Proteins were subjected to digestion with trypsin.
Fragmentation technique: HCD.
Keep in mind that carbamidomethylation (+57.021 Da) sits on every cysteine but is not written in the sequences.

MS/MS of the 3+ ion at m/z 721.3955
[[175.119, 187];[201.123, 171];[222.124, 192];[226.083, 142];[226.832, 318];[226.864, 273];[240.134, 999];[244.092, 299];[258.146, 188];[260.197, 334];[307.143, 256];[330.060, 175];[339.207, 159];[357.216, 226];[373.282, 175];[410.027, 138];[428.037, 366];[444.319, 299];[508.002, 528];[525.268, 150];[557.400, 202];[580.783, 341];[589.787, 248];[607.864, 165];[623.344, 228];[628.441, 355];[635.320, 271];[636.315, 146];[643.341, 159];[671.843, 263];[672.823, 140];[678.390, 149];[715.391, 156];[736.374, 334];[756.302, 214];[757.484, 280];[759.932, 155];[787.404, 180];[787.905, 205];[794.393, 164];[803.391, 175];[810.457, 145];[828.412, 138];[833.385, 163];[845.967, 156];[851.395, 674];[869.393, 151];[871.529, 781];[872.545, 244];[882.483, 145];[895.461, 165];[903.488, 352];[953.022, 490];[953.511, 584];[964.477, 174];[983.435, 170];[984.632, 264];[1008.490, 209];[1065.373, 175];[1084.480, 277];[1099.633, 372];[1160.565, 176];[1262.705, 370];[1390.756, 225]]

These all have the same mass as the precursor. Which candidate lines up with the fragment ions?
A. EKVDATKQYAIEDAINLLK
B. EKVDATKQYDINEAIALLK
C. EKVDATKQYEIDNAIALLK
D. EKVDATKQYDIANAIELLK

Choice B, EKVDATKQYDINEAIALLK.

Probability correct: 99%
Fragment matches: b2-H2O 240.134, y8 871.529, y17^2 953.022, y10 1099.633, y11 1262.705, y6 628.441, y16^2 903.488, b10-H2O^2 580.783, y2 260.197, int NE 244.092, y4 444.319, y7 757.484, b10^2 589.787, y11-NH3^2 623.344, b3 357.216, y12 1390.756, y5 557.400, b2 258.146, b10-H2O 1160.565, b14^2 803.391, y3 373.282, b16^2 895.461, b14-H2O^2 794.393, b3-H2O 339.207, precursor-H2O^3 715.391, y15^2 845.967, y13^2 759.932, b5-H2O 525.268, y14^2 810.457, b8-H2O 882.483, int NE-H2O 226.083